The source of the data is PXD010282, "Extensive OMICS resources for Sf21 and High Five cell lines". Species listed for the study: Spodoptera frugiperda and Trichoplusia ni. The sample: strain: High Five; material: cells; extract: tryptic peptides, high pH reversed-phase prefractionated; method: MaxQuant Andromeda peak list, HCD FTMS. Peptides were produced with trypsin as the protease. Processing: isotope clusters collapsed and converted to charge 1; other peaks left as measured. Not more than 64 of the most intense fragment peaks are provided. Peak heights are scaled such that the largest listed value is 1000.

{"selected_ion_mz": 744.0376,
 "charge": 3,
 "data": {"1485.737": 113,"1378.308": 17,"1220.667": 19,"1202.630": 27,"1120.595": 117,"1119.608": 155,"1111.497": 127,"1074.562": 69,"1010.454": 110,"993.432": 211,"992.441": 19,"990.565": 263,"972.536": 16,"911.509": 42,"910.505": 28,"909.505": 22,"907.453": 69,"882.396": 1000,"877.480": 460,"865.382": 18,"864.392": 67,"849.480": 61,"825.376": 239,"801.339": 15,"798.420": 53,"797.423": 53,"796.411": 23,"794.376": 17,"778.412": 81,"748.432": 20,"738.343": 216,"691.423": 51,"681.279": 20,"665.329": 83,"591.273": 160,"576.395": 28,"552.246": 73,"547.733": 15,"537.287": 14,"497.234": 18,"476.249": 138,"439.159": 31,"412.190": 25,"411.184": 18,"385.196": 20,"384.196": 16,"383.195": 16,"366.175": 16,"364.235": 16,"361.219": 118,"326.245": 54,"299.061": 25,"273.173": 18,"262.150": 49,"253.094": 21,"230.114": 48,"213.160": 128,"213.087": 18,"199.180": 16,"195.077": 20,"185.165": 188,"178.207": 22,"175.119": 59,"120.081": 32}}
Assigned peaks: [(120.081, "F immonium"), (175.119, "y1"), (185.165, "a2"), (213.160, "b2"), (230.114, "y4-NH3(2+)"), (253.094, "int. HN[Deamidated]"), (262.150, "y2"), (326.245, "b3"), (361.219, "y3"), (364.235, "int. ILH"), (366.175, "int. LHN[Deamidated]"), (439.159, "int. HN[Deamidated]GE"), (476.249, "y4"), (576.395, "b5"), (591.273, "y5"), (691.423, "b6"), (738.343, "y6"), (748.432, "b7"), (825.376, "y7"), (849.480, "a8"), (864.392, "y8-H2O"), (877.480, "b8"), (882.396, "y8"), (990.565, "b9"), (992.441, "y9-H2O"), (993.432, "y9-NH3"), (1010.454, "y9"), (1111.497, "y10"), (1119.608, "b10"), (1202.630, "b11-H2O"), (1220.667, "b11")]
Best candidate: VIILHN[Deamidated]GEIETQGSFDDVSR (confidence 98%)
Modified residues: deamidation on N6; Calculated mass: 2229.0913 Da; Error: -0.2 ppm; Bonds covered: 17 of 19; Source protein: Probable multidrug resistance-associated protein lethal(2)03659 (LOC113493522, A0A7E5VGA4); Protein's organism: Trichoplusia ni; Order taken from the database: V1-I2, L4-H5